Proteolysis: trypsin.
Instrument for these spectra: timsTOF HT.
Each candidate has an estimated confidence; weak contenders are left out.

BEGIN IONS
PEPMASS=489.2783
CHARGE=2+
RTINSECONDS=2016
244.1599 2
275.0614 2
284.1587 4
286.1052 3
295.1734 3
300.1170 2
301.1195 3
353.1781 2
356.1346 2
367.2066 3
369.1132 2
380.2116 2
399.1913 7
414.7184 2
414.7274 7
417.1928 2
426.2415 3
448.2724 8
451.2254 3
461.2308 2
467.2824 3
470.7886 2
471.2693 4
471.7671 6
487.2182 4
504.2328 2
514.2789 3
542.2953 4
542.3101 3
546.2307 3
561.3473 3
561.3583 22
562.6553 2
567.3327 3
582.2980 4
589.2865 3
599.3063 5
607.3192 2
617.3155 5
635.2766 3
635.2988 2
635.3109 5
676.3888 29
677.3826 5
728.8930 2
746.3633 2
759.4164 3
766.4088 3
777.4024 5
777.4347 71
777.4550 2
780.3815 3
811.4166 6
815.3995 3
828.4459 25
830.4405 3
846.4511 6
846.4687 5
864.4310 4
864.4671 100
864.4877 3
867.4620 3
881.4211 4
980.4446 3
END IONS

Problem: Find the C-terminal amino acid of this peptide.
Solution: It is lysine (K).

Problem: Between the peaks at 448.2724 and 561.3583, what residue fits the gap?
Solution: It works out to 113.0859, which fits leucine or isoleucine (L/I) (residue mass 113.0841).

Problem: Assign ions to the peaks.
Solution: 448.2724 -> y_4; 561.3583 -> y_5; 676.3888 -> y_6; 777.4347 -> y_7; 864.4671 -> y_8; 417.1928 -> b_4; 617.3155 -> b_6; 759.4164 -> y_7-H2O; 380.2116 -> y_7-H2O++; 846.4511 -> y_8-H2O; 284.1587 -> b_3-H2O; 399.1913 -> b_4-H2O; 599.3063 -> b_6-H2O

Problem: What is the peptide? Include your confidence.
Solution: ISTDLSLTK
Estimated confidence: almost certain
Lower-ranked matches: nothing close

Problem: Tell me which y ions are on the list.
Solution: y4, y5, y6, y7 and y8.

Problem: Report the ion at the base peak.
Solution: Identity of m/z 864.4671: y_8 - the last 8 residues (STDLSLTK), charge 1+.